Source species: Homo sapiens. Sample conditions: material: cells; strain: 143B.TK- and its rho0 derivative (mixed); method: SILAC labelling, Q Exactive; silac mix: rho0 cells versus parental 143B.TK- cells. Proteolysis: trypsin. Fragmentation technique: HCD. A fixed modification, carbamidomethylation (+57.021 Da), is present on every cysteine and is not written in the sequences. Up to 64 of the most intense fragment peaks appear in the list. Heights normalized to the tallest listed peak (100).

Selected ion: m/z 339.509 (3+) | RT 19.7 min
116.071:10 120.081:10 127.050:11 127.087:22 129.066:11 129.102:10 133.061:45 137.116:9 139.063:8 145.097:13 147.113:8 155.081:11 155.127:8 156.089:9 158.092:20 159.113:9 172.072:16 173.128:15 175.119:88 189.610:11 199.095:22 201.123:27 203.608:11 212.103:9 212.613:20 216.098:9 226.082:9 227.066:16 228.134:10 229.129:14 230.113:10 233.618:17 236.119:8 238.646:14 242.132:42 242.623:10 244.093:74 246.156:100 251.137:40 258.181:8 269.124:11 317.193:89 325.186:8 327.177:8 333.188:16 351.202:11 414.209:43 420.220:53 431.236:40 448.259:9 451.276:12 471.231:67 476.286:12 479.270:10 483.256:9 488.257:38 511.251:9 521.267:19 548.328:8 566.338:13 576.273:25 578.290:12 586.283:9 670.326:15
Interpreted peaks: y_1 +R = 175.119, y_2 +A = 246.156, y_3 +A = 317.193, y_4 +N = 431.236, y_5 +G = 488.257, b_2 +DQ = 244.093, b_6 = 586.283, y_1-NH3 = 158.092, y_2-NH3 = 229.129, y_4-NH3 = 414.209, y_5-NH3 = 471.231, y_5-NH3++ = 236.119, b_2-H2O = 226.082, b_2-NH3 = 227.066, b_5-H2O = 511.251, a_2 = 216.098, int. AG = 129.066, int. GN = 172.072, int. TAG-H2O = 212.103, int. TAG = 230.113
Proposed sequence: DQITAGNAAR, probability 99%
Calculated mass: 1015.5047 Da; Precursor neutral mass: 1015.505 Da